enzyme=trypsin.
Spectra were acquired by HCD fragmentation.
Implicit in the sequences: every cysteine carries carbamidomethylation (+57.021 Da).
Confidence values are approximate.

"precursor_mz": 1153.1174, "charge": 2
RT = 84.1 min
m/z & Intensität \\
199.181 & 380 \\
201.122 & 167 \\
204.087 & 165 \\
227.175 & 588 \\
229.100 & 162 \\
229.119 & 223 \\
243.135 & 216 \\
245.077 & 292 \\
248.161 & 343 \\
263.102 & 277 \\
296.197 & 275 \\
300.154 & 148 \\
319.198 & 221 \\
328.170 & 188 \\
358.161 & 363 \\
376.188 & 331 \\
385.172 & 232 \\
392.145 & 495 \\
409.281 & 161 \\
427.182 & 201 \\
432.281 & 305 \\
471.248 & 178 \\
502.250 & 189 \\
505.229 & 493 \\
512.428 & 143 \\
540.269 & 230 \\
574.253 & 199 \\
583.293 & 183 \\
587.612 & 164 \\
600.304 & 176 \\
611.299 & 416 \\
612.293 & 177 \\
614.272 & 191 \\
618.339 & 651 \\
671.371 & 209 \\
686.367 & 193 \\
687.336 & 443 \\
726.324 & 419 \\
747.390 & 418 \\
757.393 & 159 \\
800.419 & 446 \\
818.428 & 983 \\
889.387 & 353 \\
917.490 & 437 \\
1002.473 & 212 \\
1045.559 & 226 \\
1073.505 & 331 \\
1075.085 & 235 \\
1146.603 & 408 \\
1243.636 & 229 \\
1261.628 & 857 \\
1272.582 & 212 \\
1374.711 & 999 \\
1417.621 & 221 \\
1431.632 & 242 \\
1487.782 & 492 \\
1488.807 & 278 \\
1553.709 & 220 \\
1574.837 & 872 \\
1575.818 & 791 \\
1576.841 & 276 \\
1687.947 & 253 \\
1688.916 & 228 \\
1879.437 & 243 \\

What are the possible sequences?
ILFDELSLLDTQVAEGELATK (0.99)

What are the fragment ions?
199.181 a2
201.122 internal LS
227.175 b2
229.119 internal LD
243.135 internal EL
245.077 internal DE
248.161 y2
263.102 internal FD
300.154 internal VAE
319.198 y3
358.161 internal DEL
376.188 internal LFD
392.145 internal FDE
432.281 y4
505.229 internal LFDE
600.304 b5-H2O
618.339 y6
747.390 y7
800.419 b7-H2O
818.428 b7
917.490 y9
1045.559 y10
1146.603 y11
1261.628 y12
1374.711 y13
1487.782 b13
1574.837 y15